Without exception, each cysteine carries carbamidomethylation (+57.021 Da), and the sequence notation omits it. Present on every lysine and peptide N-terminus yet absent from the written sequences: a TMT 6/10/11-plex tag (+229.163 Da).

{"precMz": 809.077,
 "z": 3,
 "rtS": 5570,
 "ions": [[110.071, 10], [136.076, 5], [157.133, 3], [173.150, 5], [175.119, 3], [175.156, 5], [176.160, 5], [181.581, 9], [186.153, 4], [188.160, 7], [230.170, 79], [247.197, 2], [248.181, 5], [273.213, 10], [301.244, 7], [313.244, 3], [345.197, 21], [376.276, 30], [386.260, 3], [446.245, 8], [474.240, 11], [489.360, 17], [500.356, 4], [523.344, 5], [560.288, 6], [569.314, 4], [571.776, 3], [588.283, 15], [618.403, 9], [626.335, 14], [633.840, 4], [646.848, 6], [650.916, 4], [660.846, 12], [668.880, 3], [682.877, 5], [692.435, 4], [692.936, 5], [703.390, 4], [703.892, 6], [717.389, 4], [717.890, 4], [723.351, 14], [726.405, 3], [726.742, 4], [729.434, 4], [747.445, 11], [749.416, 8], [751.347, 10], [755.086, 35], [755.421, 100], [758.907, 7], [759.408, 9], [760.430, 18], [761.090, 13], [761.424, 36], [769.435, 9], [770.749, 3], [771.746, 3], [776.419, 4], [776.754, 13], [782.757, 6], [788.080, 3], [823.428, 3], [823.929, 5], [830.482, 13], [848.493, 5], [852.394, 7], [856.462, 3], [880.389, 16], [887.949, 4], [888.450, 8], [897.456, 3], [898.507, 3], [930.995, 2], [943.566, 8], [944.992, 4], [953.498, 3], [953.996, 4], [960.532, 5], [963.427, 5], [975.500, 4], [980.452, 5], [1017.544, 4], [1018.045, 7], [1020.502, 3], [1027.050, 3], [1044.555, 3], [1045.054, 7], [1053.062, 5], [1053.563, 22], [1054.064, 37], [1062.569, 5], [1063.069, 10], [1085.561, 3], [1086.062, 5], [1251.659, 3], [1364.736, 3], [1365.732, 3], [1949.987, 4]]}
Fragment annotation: 376.28 y1, 489.36 y2, 618.40 y3, 747.45 y4, 345.20 b1, 474.24 b2, 588.28 b3, 751.35 b4, 880.39 b5, 729.43 y4-H2O, 830.48 y5-H3PO4, 943.57 y6-H3PO4, 650.92 y7-H3PO4^2, 963.43 b6-CH4SO, 446.25 a2, 560.29 a3, 723.35 a4, 852.39 a5, 776.42 parent-H3PO4^3, 136.08 immonium Y, 230.17 whole tag
Peptide call: DENYEM[+15.9949]KIT[+79.9663]EELK (prob. 0.99)
PTMs: oxidation on M6 and phosphorylation on T9; Theoretical neutral mass: 2424.2104 Da; Share of listed intensity explained: 32%; Bonds covered: 9 of 12

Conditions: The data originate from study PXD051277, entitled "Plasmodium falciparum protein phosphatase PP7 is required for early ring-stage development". Source organism: Plasmodium falciparum 3D7. Saponin-lysed schizont pellets, urea lysis, LysC/trypsin digestion, TMT10plex labelling and pooling, SMOAC (TiO2 then Fe-NTA) phosphopeptide enrichment, basic reversed-phase fractionation; Orbitrap Eclipse with HCD MS2 or SPS-MS3 acquisition. Conditions of this sample: strain: 3D7 DiCre PP7-HA:loxP; material: schizonts (saponin-lysed parasite pellet); medium: RPMI 1640 with Albumax II in human erythrocytes; extract: SMOAC phosphopeptide enrichment, basic reversed-phase fractionation; tmt channels: vehicle (DMSO) vs rapamycin-induced PP7 disruption, 5 each; fraction: fraction 4. The proteins underwent trypsin digestion. Instrument: Orbitrap Eclipse (fragmentation by HCD).